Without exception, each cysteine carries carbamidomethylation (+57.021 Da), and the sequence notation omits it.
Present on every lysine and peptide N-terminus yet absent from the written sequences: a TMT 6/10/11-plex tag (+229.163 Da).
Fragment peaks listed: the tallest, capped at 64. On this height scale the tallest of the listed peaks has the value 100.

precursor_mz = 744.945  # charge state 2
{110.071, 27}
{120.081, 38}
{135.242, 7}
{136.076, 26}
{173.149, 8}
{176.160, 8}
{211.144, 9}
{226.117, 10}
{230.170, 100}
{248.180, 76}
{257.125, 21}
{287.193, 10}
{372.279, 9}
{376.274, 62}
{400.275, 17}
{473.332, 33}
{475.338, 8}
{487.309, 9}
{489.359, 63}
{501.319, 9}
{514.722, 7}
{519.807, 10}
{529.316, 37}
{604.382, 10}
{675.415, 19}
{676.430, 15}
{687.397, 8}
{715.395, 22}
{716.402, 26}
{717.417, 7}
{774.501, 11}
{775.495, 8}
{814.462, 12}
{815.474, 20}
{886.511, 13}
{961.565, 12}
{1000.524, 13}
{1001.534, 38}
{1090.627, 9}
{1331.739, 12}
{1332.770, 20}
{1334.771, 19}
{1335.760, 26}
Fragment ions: [(376.274, "y1 +K"), (489.359, "y2 +I"), (604.382, "y3 +N(+0.98)"), (675.415, "y4 +A"), (774.501, "y5 +V"), (287.193, "b1 +G"), (400.275, "b2 +L"), (529.316, "b3 +E"), (715.395, "b4 +W"), (814.462, "b5 +V"), (1000.524, "b7 +AN(+0.98)"), (372.279, "a2"), (501.319, "a3"), (687.397, "a4"), (230.170, "whole tag")]
Assignment: GLEWVAN(+0.98)IK (confidence 0.99)
Mods: deamidation on N7
Formula: C64[13C]8H115N13[15N]2O18
Backbone bonds with an ion: 8 of 8
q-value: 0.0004
From protein: Immunoglobulin heavy variable 3-7 (IGHV3-7, P01780)
Position in protein: 63-71
Taxon: Homo sapiens
Precursor neutral mass: 1487.875 Da

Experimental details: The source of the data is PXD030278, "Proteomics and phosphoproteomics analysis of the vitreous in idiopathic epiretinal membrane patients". The sample analysed here came from Homo sapiens. Sample conditions: material: vitreous humor. Digestion: trypsin. Which instrument and fragmentation? Orbitrap Exploris 480 and HCD.